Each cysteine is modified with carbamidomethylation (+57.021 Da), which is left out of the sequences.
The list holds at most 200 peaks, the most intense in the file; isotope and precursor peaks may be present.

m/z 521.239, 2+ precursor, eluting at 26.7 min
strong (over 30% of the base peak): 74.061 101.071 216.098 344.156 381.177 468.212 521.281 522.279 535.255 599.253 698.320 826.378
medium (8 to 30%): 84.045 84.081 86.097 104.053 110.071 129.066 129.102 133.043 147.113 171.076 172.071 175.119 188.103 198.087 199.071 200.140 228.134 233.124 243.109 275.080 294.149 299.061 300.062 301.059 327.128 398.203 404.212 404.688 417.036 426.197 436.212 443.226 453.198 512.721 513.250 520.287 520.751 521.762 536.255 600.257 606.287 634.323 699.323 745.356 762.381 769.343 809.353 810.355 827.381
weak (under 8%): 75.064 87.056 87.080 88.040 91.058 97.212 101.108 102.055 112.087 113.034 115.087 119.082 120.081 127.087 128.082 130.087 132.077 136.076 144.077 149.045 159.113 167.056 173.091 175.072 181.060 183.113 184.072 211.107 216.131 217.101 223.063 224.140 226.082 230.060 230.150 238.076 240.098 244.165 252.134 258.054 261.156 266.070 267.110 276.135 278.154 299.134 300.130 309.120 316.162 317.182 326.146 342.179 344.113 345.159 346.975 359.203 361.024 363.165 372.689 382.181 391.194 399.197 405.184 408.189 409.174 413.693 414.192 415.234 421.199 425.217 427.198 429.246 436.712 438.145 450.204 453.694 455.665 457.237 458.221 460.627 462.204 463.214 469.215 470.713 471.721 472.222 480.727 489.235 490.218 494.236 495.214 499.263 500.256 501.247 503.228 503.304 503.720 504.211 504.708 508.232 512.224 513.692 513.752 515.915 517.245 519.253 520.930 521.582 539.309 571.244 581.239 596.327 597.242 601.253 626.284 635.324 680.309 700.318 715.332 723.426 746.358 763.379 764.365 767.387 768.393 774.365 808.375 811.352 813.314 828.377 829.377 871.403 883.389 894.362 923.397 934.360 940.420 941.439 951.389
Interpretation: TNQVMSSM[Oxidation]K
Estimated confidence: 0.99
Mods: oxidation on M8 | Chemical formula: C40H72N12O16S2 | Theoretical neutral mass: 1040.4631 Da | Share of listed intensity explained: 58% | Protein: RUN and FYVE domain-containing protein 1 (RUFY1, Q96T51) | Species: Homo sapiens
Assigned peaks:
74.061 a_1
75.064 a_1 iso1
84.045 Imm-Q-17
84.081 Imm-K-17
87.056 Imm-N
101.071 Imm-Q
101.108 Imm-K
104.053 Imm-M
129.102 y_1-18
130.087 y_1-17
147.113 y_1
175.072 internal SS
188.103 a_2
198.087 b_2-18
199.071 b_2-17
200.140 internal QV-28
216.098 b_2
217.101 b_2 iso1
228.134 internal QV
230.150 y_2-64
243.109 internal NQ
276.135 y_2-18
294.149 y_2
300.130 y_5^2
316.162 a_3
317.182 y_3-64
326.146 b_3-18
327.128 b_3-17
342.179 internal NQV
344.156 b_3
345.159 b_3 iso1
363.165 y_3-18
381.177 y_3
382.181 y_3 iso1
404.212 y_4-64
404.688 y_7-18^2
405.184 y_7-17^2
413.693 y_7^2
414.192 y_7^2 iso1
425.217 b_4-18
426.197 b_4-17
427.198 b_4-17 iso1
443.226 b_4
450.204 y_4-18
462.204 y_8-17^2
468.212 y_4
469.215 y_4 iso1
470.713 y_8^2
489.235 parent-64^2
512.721 parent-17^2
535.255 y_5-64
536.255 y_5-64 iso1
581.239 y_5-18
599.253 y_5
600.257 y_5 iso1
634.323 y_6-64
635.324 y_6-64 iso1
680.309 y_6-18
698.320 y_6
699.323 y_6 iso1
762.381 y_7-64
763.379 y_7-64 iso1
808.375 y_7-18
809.353 y_7-17
810.355 y_7-17 iso1
811.352 y_7-17 iso2
826.378 y_7
827.381 y_7 iso1
828.377 y_7 iso2
829.377 y_7 iso3
923.397 y_8-17
940.420 y_8

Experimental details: Sample species: Homo sapiens. Recorded for this sample: material: glioblastoma cell line cells. The fragments were produced by HCD.